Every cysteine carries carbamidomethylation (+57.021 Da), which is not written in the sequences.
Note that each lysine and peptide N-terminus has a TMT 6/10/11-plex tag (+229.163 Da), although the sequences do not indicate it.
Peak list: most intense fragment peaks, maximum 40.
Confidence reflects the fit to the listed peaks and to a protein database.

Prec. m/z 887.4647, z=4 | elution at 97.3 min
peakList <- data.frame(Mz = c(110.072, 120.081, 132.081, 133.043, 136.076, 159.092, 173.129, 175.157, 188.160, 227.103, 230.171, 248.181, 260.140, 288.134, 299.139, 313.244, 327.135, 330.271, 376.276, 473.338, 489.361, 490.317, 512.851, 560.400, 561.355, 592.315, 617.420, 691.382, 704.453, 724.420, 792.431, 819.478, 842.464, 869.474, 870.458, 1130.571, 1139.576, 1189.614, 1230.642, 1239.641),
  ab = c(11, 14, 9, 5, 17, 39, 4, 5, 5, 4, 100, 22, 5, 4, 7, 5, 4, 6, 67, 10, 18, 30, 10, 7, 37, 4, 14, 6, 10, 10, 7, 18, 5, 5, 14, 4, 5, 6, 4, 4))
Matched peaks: 133.043 is imm C(cam), 136.076 is imm Y, 159.092 is imm W, 230.171 is cleaved tag, 376.276 is y1, 489.361 is y2, 560.400 is y3, 592.315 is b4, 617.420 is y4, 691.382 is b5, 704.453 is y5, 792.431 is b6, 819.478 is y6
Rank 1: SSSTVTLGCLVSSYM[Oxidation]PEPVTVTWN[Deamidated]SGALK
How sure: 65%
Other candidates: SSSTVTLGCLVSSYM[Oxidation]PEPVTVTWNSGALK with an M+1 precursor (15%); SSSTVTLGCLVSSYMP[Oxidation]EPVTVTWN[Deamidated]SGALK (5%); SSSTVTLGCLVSSYMPEP[Oxidation]VTVTWN[Deamidated]SGALK (5%)
Neutral mass: 3545.830 Da

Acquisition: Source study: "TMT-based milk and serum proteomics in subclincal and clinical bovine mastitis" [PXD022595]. Species of origin: Bos taurus. Recorded for this sample: material: serum. Cleavage enzyme: trypsin. Spectra were acquired on Q Exactive.